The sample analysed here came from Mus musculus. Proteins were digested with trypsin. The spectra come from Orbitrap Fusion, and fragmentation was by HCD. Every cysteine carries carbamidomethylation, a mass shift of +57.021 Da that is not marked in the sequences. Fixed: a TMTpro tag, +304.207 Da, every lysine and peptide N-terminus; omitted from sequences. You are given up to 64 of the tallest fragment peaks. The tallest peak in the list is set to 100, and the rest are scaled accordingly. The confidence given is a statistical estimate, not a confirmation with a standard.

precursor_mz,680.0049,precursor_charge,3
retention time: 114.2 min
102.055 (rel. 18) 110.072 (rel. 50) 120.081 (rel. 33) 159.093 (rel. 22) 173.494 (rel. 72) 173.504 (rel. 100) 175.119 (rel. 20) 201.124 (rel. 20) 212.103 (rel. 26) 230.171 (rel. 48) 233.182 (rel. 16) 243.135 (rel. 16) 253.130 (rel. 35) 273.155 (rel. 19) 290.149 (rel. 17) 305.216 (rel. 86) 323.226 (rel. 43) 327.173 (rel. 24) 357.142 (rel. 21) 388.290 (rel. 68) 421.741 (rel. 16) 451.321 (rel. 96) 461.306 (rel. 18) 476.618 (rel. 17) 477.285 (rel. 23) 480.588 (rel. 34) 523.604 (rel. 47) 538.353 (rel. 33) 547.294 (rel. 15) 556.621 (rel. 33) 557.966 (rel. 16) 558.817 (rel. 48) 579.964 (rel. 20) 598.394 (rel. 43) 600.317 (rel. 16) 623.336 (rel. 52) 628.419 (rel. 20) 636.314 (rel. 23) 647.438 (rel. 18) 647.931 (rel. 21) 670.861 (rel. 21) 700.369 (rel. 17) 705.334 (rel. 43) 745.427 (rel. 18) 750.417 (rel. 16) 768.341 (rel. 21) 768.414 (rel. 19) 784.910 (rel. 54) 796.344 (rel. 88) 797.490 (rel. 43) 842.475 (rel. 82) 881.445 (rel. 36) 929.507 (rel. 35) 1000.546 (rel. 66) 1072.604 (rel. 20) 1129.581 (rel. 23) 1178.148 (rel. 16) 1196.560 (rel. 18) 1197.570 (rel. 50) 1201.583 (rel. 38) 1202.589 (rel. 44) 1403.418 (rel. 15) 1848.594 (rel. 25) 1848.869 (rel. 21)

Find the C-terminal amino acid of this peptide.
The residue is arginine (R).

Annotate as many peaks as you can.
y(1) 175.119, y(4)++ 273.155, y(6) 745.427, y(7) 842.475, y(7)++ 421.741, y(8) 929.507, y(9) 1000.546, y(10) 1129.581, b(3) 636.314, b(4) 796.344, b(8) 1196.560, Imm-E 102.055, whole tag 305.216

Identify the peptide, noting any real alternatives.
1. NCGCLEASPSLEQLR	99%

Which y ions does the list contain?
y1, y4, y6, y7, y8, y9 and y10.

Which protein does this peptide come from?
Arginine--tRNA ligase, cytoplasmic (Rars1, Q9D0I9), residues 31 to 45.

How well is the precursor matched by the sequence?
The error is -0.7 ppm relative to the theoretical m/z of 680.0054.

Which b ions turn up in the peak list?
b3, b4 and b8.